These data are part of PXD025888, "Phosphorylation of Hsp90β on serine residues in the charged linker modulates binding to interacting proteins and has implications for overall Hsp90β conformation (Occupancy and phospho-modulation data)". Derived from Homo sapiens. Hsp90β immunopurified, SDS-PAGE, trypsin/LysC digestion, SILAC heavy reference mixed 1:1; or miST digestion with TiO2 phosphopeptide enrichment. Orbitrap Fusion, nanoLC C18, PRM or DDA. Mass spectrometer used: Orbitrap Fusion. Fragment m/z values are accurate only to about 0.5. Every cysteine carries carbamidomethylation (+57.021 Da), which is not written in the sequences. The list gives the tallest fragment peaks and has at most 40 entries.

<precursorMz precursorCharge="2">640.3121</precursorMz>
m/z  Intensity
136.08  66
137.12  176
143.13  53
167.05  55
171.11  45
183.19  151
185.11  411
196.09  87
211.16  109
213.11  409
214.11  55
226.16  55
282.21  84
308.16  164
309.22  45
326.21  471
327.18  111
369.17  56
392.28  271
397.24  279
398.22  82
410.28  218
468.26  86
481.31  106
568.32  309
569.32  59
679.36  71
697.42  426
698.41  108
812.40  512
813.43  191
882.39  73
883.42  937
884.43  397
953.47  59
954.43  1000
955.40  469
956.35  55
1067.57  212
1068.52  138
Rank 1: DPLAADESAPQR(+10.01)
Confidence: confident
Modified residues: a heavy SILAC label on R12
Backbone bonds with an ion: 8 of 11
Species: Homo sapiens
Precursor neutral mass: 1278.610 Da
Order not fixed by the main ion series: D1-P2, P10-R12
What each peak is: 410.28 -> y3 | 481.31 -> y4 | 568.32 -> y5 | 697.42 -> y6 | 812.40 -> y7 | 883.42 -> y8 | 954.43 -> y9 | 1067.57 -> y10 | 213.11 -> b2 | 326.21 -> b3 | 397.24 -> b4 | 468.26 -> b5 | 167.05 -> y1-H2O | 392.28 -> y3-H2O | 679.36 -> y6-H2O | 196.09 -> b2-NH3 | 308.16 -> b3-H2O | 369.17 -> a4 | 185.11 -> y1 or a2 | 398.22 -> b4 M+1 | 569.32 -> y5 M+1 | 698.41 -> y6 M+1 | 813.43 -> y7 M+1 | 884.43 -> y8 M+1 | 955.40 -> y9 M+1 | 1068.52 -> y10 M+1